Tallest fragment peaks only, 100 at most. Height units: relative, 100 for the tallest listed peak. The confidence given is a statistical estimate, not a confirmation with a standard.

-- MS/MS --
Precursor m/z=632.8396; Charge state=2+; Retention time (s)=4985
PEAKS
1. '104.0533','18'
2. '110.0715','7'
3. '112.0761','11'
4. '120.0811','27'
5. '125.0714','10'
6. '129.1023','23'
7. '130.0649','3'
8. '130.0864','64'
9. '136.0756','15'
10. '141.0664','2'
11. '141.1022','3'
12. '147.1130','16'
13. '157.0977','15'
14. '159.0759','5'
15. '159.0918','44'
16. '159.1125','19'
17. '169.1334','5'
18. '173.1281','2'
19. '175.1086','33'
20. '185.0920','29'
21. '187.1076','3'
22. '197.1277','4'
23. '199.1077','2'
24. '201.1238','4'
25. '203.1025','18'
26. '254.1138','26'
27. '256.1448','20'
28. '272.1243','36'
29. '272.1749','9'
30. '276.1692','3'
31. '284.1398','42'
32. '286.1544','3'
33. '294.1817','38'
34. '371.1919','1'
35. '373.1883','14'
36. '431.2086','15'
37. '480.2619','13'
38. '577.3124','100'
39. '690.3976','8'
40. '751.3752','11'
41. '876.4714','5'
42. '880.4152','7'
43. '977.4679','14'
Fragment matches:
Imm-F 120.08
y1-H2O 129.10
y1-NH3 130.09
y1 147.11
Imm-W 159.09
internal SV-CO 159.11
a2 175.11
b2-H2O 185.09
internal SV 187.11
b2 203.10
internal PW-CO 256.14
b3-H2O 272.12
y2-H2O 276.17
internal PW 284.14
internal VW 286.15
y2 294.18
b4-H2O 371.19
internal SVW 373.19
internal PWF 431.21
y3 480.26
y4 577.31
y5 690.40
y6 876.47
Likeliest peptide: TTSVWIPWFK, confident
Mods: none | Calculated mass: 1263.6652 Da | Mass error: -0.4 ppm | Cleavages seen: 7 of 9 | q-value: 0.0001 | Observed mass: 1263.665 Da

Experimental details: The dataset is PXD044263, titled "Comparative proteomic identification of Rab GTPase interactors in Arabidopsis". organism=Arabidopsis thaliana. Recorded for this sample: strain: Col-0; material: roots; treatment: naphthyl acetic acid; dose: 5 µM; time: 3 days after treatment (17 days growth); medium: 0.3x Murashige and Skoog, 1% sucrose, liquid; extract: anti-GFP co-immunoprecipitation of crosslinked microsomes. enzyme=trypsin. Which instrument? Q Exactive.